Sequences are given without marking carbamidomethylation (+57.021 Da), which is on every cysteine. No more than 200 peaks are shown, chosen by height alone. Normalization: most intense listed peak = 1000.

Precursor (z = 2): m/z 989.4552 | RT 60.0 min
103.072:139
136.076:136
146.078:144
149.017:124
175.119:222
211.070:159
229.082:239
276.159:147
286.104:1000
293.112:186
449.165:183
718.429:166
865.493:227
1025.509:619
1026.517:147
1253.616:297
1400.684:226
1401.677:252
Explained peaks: 175.119 [y1 +R]; 718.429 [y6]; 865.493 [y7 +F]; 1025.509 [y8 +C]; 1253.616 [y10 +DI]; 1400.684 [y11 +F]; 229.082 [b2 +[Acetyl]-DA]; 286.104 [b3 +G]; 449.165 [b4 +Y]; 211.070 [b2-H2O]; 293.112 [YE internal]; 136.076 [Y immonium]; 1026.517 [y8 isotope]; 1401.677 [y11 isotope]
Suggested sequence: [Acetyl]-DAGYEFDICFTSVQKR
Conf.: 90%
Elemental formula: C87H128N22O29S
Monoisotopic mass: 1976.8938 Da
Matched intensity: 88%
Bonds covered: 9 of 15
Protein: Phosphoglycerate mutase 1 (PGAM1, P18669)
Location: 47-62
Species: Homo sapiens
Neutral mass: 1976.896 Da

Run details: Organism: Homo sapiens. Digestion enzyme: trypsin. Tandem mass spectra were obtained on Q Exactive HF.